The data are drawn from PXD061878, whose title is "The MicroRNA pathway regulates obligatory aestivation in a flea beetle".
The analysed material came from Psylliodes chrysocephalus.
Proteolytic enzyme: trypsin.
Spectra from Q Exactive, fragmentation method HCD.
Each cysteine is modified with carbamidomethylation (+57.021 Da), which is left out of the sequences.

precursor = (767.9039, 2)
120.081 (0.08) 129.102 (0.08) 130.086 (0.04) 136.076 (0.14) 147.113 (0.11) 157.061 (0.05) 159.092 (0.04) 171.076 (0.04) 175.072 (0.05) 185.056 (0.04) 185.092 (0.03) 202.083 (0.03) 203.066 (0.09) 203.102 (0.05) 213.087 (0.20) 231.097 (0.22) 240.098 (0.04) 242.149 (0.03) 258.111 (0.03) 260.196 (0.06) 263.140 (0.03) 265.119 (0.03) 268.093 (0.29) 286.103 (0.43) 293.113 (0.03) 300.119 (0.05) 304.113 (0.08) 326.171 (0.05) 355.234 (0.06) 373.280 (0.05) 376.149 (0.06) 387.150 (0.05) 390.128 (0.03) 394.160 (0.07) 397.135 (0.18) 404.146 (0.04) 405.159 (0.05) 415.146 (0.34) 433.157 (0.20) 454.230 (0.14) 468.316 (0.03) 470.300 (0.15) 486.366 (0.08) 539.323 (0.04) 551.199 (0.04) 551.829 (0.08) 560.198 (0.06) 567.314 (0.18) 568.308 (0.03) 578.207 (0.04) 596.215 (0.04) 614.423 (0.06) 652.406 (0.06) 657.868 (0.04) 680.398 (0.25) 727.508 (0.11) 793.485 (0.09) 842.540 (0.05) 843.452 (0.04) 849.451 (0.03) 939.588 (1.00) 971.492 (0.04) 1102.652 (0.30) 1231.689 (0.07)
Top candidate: DSTEYPDIQLLIK (99%)
Molecular formula: C69H111N15O24
Calculated mass: 1533.7926 Da
Error: +0.4 ppm
Taxon: Psylliodes chrysocephalus
Measured neutral mass: 1533.793 Da
Labelled peaks: 129.10 y1-18; 130.09 y1-17; 136.08 immonium Y; 147.11 y1; 175.07 a2; 185.06 b2-18; 185.09 int(PD-28); 203.07 b2; 203.10 int(TE-28); 213.09 int(PD); 231.10 int(TE); 242.15 int(IQ); 260.20 y2; 265.12 int(EY-28); 286.10 b3-18; 293.11 int(EY); 304.11 b3; 326.17 int(PDI); 355.23 int(IQL); 373.28 y3; 376.15 int(YPD); 394.16 int(TEY); 405.16 a4; 415.15 b4-18; 433.16 b4; 454.23 int(PDIQ); 468.32 int(IQLL); 470.30 y8^2; 486.37 y4; 551.83 y9^2; 567.31 int(PDIQL); 578.21 b5-18; 596.22 b5; 614.42 y5; 657.87 y11-18^2; 680.40 int(PDIQLL); 727.51 y6; 842.54 y7; 939.59 y8; 1102.65 y9; 1231.69 y10